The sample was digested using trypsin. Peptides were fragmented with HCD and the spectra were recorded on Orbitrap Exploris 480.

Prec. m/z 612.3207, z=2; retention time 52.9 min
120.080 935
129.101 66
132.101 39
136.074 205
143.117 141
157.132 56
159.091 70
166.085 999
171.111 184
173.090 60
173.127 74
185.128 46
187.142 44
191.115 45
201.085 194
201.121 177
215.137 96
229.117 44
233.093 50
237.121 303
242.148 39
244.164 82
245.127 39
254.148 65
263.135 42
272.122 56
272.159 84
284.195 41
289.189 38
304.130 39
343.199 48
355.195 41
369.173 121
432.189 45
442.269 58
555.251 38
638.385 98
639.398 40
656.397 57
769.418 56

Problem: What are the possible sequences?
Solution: VALTGLTMAEAF
Confidence: 0.99

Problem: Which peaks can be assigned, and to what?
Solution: y1 (166.085) | y2 (237.121) | b2 (171.111) | b3 (284.195) | b7 (656.397) | b7-H2O (638.385) | b8-H2O (769.418) | a2 (143.117) | internal AL-CO (157.132) | internal AE-CO (173.090) | internal AL (185.128) | internal LT-CO (187.142) | internal AE (201.085) | internal LT (215.137) | internal TM (233.093) | internal LTG-H2O (254.148) | internal AEA (272.122) | internal LTG (272.159) | internal TMA (304.130) | F immonium (120.080)

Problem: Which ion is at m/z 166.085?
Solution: m/z 166.085 is y1: the last residue (F), charge 1+.

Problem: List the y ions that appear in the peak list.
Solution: y1 and y2.

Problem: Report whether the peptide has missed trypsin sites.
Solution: Missed sites: 0.